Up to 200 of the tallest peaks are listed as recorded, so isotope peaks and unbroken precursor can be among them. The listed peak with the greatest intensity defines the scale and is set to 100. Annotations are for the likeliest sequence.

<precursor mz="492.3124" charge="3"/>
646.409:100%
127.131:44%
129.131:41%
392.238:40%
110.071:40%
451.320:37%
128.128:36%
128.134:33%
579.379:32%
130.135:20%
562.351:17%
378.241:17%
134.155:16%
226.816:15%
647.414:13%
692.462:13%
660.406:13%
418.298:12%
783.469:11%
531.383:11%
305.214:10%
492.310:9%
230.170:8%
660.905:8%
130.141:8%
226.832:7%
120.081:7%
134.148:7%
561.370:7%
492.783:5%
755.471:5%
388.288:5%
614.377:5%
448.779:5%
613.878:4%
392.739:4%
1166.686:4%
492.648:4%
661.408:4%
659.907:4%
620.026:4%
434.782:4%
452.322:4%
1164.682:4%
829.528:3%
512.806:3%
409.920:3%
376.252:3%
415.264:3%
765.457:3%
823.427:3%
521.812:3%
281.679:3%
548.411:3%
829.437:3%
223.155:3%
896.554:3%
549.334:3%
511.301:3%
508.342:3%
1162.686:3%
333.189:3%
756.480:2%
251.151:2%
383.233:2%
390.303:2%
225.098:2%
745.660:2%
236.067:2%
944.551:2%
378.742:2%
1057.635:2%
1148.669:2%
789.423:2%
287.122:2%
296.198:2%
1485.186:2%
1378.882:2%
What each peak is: 110.071 [immonium H]; 127.131 [reporter]; 128.128 [reporter]; 128.134 [reporter]; 129.131 [reporter]; 130.135 [reporter]; 130.141 [reporter]; 134.148 [reporter]; 134.155 [reporter]; 223.155 [HL-28 internal]; 251.151 [HL internal]; 281.679 [y2-17^2]; 305.214 [cleaved tag]; 383.233 [b4-18^2]; 390.303 [a1]; 392.238 [b4^2]; 392.739 [b4^2 13C]; 415.264 [y4^2]; 418.298 [b1]; 448.779 [b5^2]; 451.320 [y1]; 452.322 [y1 13C]; 492.310 [precursor^3]; 492.648 [precursor^3 13C]; 512.806 [b6^2]; 531.383 [b2]; 561.370 [y2-18]; 562.351 [y2-17]; 579.379 [y2]; 646.409 [b3]; 647.414 [b3 13C]; 692.462 [y3]; 755.471 [a4]; 756.480 [a4 13C]; 765.457 [b4-18]; 783.469 [b4]; 829.528 [y4]; 896.554 [b5]; 944.551 [y5]; 1057.635 [y6]
Sequences that fit: {"(+304.21)-LLDHLQK(+304.21)": "99%"}
Modifications: a TMTpro tag on the N-terminus and a TMTpro tag on K7 | Monoisotopic mass: 1473.9164 Da | Precursor mass error: -0.7 ppm | Explained intensity: 78% | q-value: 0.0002 | Residues the ladder does not order: none

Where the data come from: Digested with trypsin. Analysis was carried out on Orbitrap Fusion Lumos.